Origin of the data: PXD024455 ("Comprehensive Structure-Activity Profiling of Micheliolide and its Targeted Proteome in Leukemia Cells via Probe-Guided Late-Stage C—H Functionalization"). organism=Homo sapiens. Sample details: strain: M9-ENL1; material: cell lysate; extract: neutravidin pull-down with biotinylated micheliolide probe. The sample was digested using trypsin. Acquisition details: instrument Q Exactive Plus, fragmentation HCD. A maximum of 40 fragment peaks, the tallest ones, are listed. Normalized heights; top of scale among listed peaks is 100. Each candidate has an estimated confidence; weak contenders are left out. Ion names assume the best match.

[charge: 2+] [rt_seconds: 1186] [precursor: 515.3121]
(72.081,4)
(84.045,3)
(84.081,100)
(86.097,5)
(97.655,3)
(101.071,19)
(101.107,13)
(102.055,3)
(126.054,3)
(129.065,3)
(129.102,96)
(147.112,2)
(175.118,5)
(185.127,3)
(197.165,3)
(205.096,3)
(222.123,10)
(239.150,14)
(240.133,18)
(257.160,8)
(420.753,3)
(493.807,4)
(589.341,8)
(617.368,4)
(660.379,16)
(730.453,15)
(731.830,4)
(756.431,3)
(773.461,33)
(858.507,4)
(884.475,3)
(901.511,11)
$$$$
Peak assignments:
| m/z | ion |
|---|---|
| 175.118 | y1+ +R |
| 773.461 | y6+ |
| 901.511 | y7+ +Q |
| 257.160 | b2+ +KQ |
| 756.431 | y6-NH3+ |
| 239.150 | b2-H2O+ |
| 240.133 | b2-NH3+ |
| 101.107 | a1+ |
| 84.045 | E-H2O immonium |
| 84.081 | K-NH3 immonium |
| 86.097 | L/I immonium |
| 101.071 | Q immonium |
| 102.055 | E immonium |
Sequence: KQRIEISR
Certainty: 90%
Lower-ranked matches: none
Modified residues: none; Calculated mass: 1028.6091 Da; Backbone bonds with an ion: 3 of 7; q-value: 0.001; Source protein: Glutamate receptor 2 (GRIA2, P42262); Species: Homo sapiens; Observed mass: 1028.610 Da; Order not fixed by the main ion series: R3-S7